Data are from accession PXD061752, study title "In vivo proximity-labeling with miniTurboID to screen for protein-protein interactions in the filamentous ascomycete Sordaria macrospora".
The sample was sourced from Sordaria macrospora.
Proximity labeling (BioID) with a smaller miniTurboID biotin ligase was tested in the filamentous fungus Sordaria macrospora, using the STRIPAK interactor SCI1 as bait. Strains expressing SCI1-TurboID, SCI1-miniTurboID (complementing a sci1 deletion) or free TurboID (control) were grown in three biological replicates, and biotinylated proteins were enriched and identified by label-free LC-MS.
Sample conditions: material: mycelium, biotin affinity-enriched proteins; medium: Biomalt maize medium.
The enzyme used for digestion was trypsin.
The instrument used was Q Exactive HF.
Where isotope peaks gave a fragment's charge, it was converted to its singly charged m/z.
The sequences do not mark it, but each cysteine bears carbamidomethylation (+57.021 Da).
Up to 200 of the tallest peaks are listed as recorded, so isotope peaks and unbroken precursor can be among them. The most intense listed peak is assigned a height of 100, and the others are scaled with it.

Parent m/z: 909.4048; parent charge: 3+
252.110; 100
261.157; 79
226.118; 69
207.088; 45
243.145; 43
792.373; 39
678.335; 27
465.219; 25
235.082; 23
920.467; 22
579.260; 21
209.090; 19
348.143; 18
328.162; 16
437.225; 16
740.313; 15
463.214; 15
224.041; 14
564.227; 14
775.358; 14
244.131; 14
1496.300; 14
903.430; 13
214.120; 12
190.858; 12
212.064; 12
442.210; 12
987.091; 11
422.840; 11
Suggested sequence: HNNVNVNKPSSYESSNNTYNSDNK [fairly confident]
Monoisotopic mass: 2725.1964 Da; Mass error: -1.4 ppm; Bond coverage: 9 of 23; Stretches of unproven order: H1-N2, N3-V4, P9-T18, Y19-N20, S21-D22, N23-K24
Ion assignments: 214.120 -> internal NV, 235.082 -> b2-NH3, 243.145 -> y2-H2O, 244.131 -> y2-NH3, 252.110 -> b2, 261.157 -> y2, 328.162 -> internal NNV, 348.143 -> b3-H2O, 437.225 -> a4, 463.214 -> y4, 465.219 -> b4, 564.227 -> internal PSSYE, 579.260 -> b5, 678.335 -> b6, 740.313 -> y6, 775.358 -> b7-NH3, 792.373 -> b7, 903.430 -> b8-NH3, 920.467 -> b8